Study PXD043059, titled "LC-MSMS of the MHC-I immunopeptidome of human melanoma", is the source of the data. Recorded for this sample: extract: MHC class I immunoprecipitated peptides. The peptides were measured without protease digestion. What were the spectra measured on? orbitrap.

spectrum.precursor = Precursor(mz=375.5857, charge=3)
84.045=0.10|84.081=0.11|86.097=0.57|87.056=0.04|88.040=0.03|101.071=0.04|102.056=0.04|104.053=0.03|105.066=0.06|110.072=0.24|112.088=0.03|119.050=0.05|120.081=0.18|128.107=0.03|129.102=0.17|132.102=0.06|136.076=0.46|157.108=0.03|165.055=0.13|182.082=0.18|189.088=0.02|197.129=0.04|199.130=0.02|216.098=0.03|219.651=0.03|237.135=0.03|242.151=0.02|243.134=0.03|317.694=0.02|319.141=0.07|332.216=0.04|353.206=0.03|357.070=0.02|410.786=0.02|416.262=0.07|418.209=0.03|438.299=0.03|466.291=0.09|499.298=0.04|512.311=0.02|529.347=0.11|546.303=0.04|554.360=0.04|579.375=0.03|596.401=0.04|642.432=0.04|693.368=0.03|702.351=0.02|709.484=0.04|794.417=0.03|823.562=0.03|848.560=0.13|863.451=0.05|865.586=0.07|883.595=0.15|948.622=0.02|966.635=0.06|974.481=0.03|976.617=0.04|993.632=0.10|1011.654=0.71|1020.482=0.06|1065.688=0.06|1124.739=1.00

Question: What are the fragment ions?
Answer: 132.10 [y1]; 416.26 [y3]; 529.35 [y4]; 642.43 [y5]; 157.11 [b2²⁺]; 596.40 [b5]; 709.48 [b6]; 865.59 [b7]; 242.15 [y2-H2O]; 243.13 [y2-NH3]; 353.21 [b3-NH3]; 466.29 [b4-NH3]; 579.38 [b5-NH3]; 848.56 [b7-NH3]; 976.62 [b8-NH3]; 1124.74 [prec]; 84.05 [immonium Q-NH3]; 86.10 [immonium L/I]; 101.07 [immonium Q]; 112.09 [immonium R-NH3]

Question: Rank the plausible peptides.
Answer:
- RRGILIRQL 99%

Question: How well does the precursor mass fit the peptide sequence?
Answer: Taking 375.5840 as the calculated m/z, the error equals +4.5 ppm.

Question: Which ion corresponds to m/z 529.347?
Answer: It is y4 at m/z 529.347: the last 4 residues (IRQL), charge 1+.

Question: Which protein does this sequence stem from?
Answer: Cullin-7 (CUL7, Q14999), residues 881 to 889.

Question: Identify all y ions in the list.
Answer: y1, y3, y4 and y5.